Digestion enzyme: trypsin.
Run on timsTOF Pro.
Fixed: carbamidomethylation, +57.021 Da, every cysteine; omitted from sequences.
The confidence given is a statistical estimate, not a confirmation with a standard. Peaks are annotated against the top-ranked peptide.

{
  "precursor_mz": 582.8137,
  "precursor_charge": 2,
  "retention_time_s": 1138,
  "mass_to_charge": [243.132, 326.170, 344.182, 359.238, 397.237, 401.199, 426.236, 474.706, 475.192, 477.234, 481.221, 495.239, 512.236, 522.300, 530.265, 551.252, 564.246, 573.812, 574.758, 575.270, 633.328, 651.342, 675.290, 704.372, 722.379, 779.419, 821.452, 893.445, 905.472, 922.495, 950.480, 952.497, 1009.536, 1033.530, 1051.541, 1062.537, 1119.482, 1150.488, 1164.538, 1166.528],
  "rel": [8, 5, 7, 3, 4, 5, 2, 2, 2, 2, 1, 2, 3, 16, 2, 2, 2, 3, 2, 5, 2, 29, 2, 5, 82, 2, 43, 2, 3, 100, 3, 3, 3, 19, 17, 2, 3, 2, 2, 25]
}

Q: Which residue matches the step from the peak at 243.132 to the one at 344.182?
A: Difference 101.050, in line with threonine (T) (residue mass 101.048).

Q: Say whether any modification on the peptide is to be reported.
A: Modifications to report: none.

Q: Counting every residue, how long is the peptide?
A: Its length is 10 residues.

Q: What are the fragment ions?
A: 359.238 is y3 +LAR, 522.300 is y4 +Y, 651.342 is y5 +E, 722.379 is y6 +A, 821.452 is y7 +V, 922.495 is y8 +T, 1051.541 is y9 +E, 243.132 is b2 +IE, 344.182 is b3 +T, 633.328 is y5-H2O, 704.372 is y6-H2O, 905.472 is y8-NH3, 1033.530 is y9-H2O, 326.170 is b3-H2O, 573.812 is precursor-H2O^2+, 401.199 is internal-ETVA, 477.234 is internal-AEYL

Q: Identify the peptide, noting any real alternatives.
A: IETVAEYLAR
Posterior probability: 0.99

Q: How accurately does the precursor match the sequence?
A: Calc. m/z 582.8166, error -5.0 ppm.

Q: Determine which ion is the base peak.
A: The peak at m/z 922.495 belongs to y8, i.e. the last 8 residues (TVAEYLAR), charge 1+.

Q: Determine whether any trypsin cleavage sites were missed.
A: No missed cleavages.

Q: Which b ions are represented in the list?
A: b2 and b3.